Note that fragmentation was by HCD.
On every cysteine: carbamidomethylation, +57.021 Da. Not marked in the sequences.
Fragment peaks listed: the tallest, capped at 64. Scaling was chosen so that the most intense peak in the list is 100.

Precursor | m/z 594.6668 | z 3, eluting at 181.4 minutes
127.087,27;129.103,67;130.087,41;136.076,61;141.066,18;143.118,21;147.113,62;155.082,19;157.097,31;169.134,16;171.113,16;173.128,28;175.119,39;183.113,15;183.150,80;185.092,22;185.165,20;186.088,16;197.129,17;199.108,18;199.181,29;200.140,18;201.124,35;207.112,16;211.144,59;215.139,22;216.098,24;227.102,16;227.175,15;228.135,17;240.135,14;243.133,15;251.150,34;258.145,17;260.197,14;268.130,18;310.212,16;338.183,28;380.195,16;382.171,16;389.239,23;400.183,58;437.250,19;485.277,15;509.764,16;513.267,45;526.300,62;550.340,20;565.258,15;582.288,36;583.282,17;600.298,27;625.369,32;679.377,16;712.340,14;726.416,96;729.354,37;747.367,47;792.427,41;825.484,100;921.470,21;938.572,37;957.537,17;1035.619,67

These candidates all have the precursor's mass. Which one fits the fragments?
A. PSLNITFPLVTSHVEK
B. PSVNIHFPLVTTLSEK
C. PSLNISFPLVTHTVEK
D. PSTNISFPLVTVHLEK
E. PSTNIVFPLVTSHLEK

Best fit: D
The b and y ion matches total 2 for A, 2 for B, 2 for C, 13 for D and 6 for E.

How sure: 0.99
What each peak is: 147.11 [y1 +K]; 389.24 [y3 +LE]; 526.30 [y4 +H]; 625.37 [y5 +V]; 726.42 [y6 +T]; 825.48 [y7 +V]; 938.57 [y8 +L]; 1035.62 [y9 +P]; 185.09 [b2 +PS]; 400.18 [b4 +TN]; 513.27 [b5 +I]; 600.30 [b6 +S]; 747.37 [b7 +F]; 129.10 [y1-18]; 130.09 [y1-17]; 268.13 [b3-18]; 382.17 [b4-18]; 582.29 [b6-18]; 729.35 [b7-18]; 157.10 [a2]; 258.15 [a3]; 173.13 [int. IS-28]; 183.11 [int. IS-18]; 183.15 [int. PL-28]; 200.14 [int. NI-28]; 201.12 [int. IS]; 211.14 [int. PL]; 215.14 [int. LE-28]; 216.10 [int. TN]; 228.14 [int. NI]; 243.13 [int. LE]; 251.15 [int. HL]; 310.21 [int. PLV]; 338.18 [int. TVH]; 380.20 [int. HLE]; 437.25 [int. VTVH]